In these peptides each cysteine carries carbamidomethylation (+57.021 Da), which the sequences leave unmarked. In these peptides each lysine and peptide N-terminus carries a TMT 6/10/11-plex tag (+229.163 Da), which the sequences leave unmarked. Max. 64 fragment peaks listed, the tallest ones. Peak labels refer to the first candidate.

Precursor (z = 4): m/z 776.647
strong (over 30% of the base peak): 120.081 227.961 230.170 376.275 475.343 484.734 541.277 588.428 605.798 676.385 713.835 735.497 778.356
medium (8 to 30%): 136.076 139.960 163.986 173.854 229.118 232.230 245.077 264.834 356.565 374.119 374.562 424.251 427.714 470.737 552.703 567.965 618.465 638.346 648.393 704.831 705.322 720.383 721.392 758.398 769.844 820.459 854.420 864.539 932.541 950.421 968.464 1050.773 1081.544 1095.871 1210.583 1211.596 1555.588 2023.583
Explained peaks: 376.275 = y1 +K | 475.343 = y2 +V | 588.428 = y3 +L | 735.497 = y4 +F | 864.539 = y5 +E | 424.251 = b2 +GH | 638.346 = b4 +VD | 854.420 = b6 +TD | 427.714 = b6 2+ | 968.464 = b7 +N | 484.734 = b7 2+ | 1081.544 = b8 +L | 541.277 = b8 2+ | 1210.583 = b9 +E | 605.798 = b9 2+ | 713.835 = b11 2+ +TD | 778.356 = b12 2+ +E | 704.831 = b11-H2O 2+ | 705.322 = b11-NH3 2+ | 769.844 = b12-NH3 2+ | 229.118 = int EV | 245.077 = int DE | 374.119 = int DEE | 120.081 = imm. F | 230.170 = intact tag | 1211.596 = b9 13C
Match: GHVDTDNLETDEVDEEIVEFLVK
Probability correct: 99%
Modified residues: only the fixed ones
Cleavages seen: 13 of 22
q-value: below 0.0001
From protein: Eukaryotic translation initiation factor 3 subunit B (eIF3b, Q0E940)
Position in protein: 661-683
Neutral mass: 3102.559 Da
Residues whose order the peaks leave open: G1-H2, V3-D4, T5-D6, T10-D11, V13-V18

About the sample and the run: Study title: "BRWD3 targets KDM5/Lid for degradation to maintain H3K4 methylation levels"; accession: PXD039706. Origin (species): Drosophila melanogaster. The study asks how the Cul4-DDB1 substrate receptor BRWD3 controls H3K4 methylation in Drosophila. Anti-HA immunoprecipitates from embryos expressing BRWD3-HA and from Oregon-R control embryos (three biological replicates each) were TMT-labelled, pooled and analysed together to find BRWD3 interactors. Recorded for this sample: material: embryos; time: 18-24 h after egg laying; extract: anti-HA immunoprecipitation; mixed conditions: BRWD3-HA IP and Oregon-R control IP, 3 replicates each. Digestion of the proteins employed trypsin. Instrument = Orbitrap Fusion; fragmentation = HCD.